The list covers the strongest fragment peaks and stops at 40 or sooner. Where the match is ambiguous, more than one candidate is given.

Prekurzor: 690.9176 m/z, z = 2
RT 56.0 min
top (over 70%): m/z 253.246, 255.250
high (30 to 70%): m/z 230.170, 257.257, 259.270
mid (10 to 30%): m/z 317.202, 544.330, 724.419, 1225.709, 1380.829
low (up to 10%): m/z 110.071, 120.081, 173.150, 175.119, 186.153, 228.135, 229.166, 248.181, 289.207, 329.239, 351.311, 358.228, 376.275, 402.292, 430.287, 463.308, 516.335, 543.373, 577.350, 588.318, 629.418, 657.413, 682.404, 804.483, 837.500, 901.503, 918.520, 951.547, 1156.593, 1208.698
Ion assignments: imm(F) 120.081; intact tag 230.170; a1+ 289.207; b1+ 317.202; y1+ 376.275; a2+ 402.292; b2+ 430.287; y2+ 463.308; a3+ 516.335; b3+ 544.330; y3+ 577.350; a4+ 629.418; b4+ 657.413; precursor-NH3++ 682.404; y4+ 724.419; b5+ 804.483; y5+ 837.500; b6-NH3+ 901.503; b6+ 918.520; y6+ 951.547; precursor+ 1380.829
Top candidate: [TMT6plex]-SLNIFNSK[TMT6plex] (99%)
Molecular formula: C57[13C]8H107N13[15N]2O17
Monoisotopic mass: 1379.8178 Da
Error: +2.0 ppm
Share of listed intensity explained: 42%
Cleavages seen: 7 of 7
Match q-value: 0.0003
Protein: Puromycin-sensitive aminopeptidase (KIW84_070865, A0A9D4ZV57)
Position in protein: 364-371

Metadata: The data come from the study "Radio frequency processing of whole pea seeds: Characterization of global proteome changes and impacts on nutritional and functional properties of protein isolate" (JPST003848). Sample source (organism): Lathyrus oleraceus subsp. oleraceus. The sample: material: seed protein isolate. The peptides result from digestion with trypsin. The peptides were measured on Q Exactive.